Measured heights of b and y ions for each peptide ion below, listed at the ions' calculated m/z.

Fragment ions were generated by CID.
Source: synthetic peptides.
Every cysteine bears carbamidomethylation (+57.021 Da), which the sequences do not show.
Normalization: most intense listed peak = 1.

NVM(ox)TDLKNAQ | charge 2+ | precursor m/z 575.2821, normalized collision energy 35
[
214.119 <0.242> (b2)
218.114 <0.121> (y2)
332.156 <0.121> (y3)
361.154 <0.303> (b3)
395.209 <0.091> (y7(2+))
460.251 <0.939> (y4)
462.202 <0.212> (b4)
468.726 <0.576> (y8(2+))
502.247 <0.212> (b9(2+))
518.261 <0.333> (y9(2+))
688.362 <0.273> (y6)
690.313 <0.364> (b6)
789.410 <0.636> (y7)
818.408 <0.091> (b7)
932.451 <0.151> (b8)
936.445 <1.000> (y8)
1003.488 <0.909> (b9)
]

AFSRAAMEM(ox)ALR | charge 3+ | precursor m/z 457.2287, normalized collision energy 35
[
175.119 <0.050> (y1)
219.113 <0.100> (b2)
253.641 <0.030> (y4(2+))
288.203 <0.120> (y2)
302.664 <0.060> (b6(2+))
318.163 <0.080> (y5(2+))
359.240 <0.140> (y3)
368.184 <0.050> (b7(2+))
383.683 <0.110> (y6(2+))
419.202 <0.020> (y7(2+))
432.705 <0.090> (b8(2+))
506.276 <0.230> (y4)
532.771 <0.060> (y9(2+))
533.283 <0.020> (b5)
541.742 <0.060> (b10(2+))
576.287 <1.000> (y10(2+))
598.284 <0.030> (b11(2+))
604.320 <0.080> (b6)
635.318 <0.110> (y5)
649.821 <0.070> (y11(2+))
735.361 <0.070> (b7)
766.359 <0.060> (y6)
864.403 <0.010> (b8)
]

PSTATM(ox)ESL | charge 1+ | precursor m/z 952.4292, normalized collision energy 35
[
357.177 <0.080> (b4)
458.225 <0.130> (b5)
495.212 <0.110> (y4)
596.260 <0.150> (y5)
605.260 <0.170> (b6)
667.297 <0.020> (y6)
734.303 <0.470> (b7)
768.344 <0.280> (y7)
821.335 <1.000> (b8)
]

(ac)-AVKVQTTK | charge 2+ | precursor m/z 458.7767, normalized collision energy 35
[
147.113 <0.060> (y1)
213.123 <0.050> (b2)
248.160 <0.070> (y2)
284.676 <0.010> (b5(2+))
341.218 <0.060> (b3)
349.208 <0.130> (y3)
352.719 <0.350> (y6(2+))
402.253 <0.670> (y7(2+))
440.287 <0.200> (b4)
477.267 <0.190> (y4)
568.345 <0.050> (b5)
576.335 <1.000> (y5)
669.393 <0.050> (b6)
704.430 <0.400> (y6)
770.441 <0.030> (b7)
803.499 <0.040> (y7)
]

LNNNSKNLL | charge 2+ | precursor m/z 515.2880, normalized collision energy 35
[
228.134 <0.220> (b2)
245.186 <0.090> (y2)
342.177 <0.040> (b3)
359.229 <0.030> (y3)
393.199 <0.120> (b7(2+))
401.725 <0.110> (y7(2+))
449.741 <1.000> (b8(2+))
456.220 <0.110> (b4)
458.746 <0.110> (y8(2+))
487.324 <0.080> (y4)
543.252 <0.100> (b5)
574.356 <0.140> (y5)
671.347 <0.160> (b6)
688.399 <0.100> (y6)
785.390 <0.290> (b7)
802.442 <0.290> (y7)
898.474 <0.230> (b8)
916.485 <0.040> (y8)
]